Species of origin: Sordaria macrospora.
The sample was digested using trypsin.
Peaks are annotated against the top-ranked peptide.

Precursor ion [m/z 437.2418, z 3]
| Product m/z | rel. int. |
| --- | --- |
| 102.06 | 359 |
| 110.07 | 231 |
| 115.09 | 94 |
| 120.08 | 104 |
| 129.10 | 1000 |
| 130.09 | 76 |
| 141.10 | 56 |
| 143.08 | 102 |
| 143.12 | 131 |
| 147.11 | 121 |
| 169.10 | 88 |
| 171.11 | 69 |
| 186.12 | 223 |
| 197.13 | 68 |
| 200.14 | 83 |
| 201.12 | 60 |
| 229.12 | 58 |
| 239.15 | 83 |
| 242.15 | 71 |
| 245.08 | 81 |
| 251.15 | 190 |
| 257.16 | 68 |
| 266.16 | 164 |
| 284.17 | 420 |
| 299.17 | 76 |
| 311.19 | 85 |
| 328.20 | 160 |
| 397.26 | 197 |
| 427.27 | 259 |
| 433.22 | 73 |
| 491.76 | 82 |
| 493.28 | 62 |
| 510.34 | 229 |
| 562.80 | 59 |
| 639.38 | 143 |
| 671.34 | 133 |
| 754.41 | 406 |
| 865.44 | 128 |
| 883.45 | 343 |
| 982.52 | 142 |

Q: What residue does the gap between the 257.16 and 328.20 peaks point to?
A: Peak-to-peak difference 71.04; matches alanine (A), residue mass 71.04.

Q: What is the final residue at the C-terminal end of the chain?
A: That is lysine (K).

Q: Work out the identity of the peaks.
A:
mz,ion
147.11,y1 +K
284.17,y2 +H
397.26,y3 +L
510.34,y4 +L
639.38,y5 +E
754.41,y6 +D
883.45,y7 +E
982.52,y8 +V
491.76,y8^2
562.80,y10^2 +AA
186.12,b2 +GK
257.16,b3 +A
328.20,b4 +A
427.27,b5 +V
671.34,b7 +ED
129.10,y1-H2O
130.09,y1-NH3
266.16,y2-H2O
311.19,y5-H2O^2
865.44,y7-H2O
433.22,y7-H2O^2
169.10,b2-NH3
239.15,b3-H2O
120.08,b3-H2O^2
115.09,internal-AA-CO
143.08,internal-AA
143.12,internal-AV-CO
171.11,internal-AV
200.14,internal-KA
201.12,internal-VE-CO
229.12,internal-VE
242.15,internal-AAV
245.08,internal-ED
251.15,internal-LH
493.28,internal-ELLH
102.06,imm. E
110.07,imm. H

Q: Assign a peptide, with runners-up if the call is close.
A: GKAAVEDELLHK
Confidence: 99%

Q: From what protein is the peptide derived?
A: Uncharacterized protein (SMACR_06292, A0A8S8ZWH9), residues 270 to 281.

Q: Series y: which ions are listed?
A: y1, y2, y3, y4, y5, y6, y7, y8 and y10.

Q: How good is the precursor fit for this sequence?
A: Referenced to the computed m/z of 437.2419, the error is -0.1 ppm.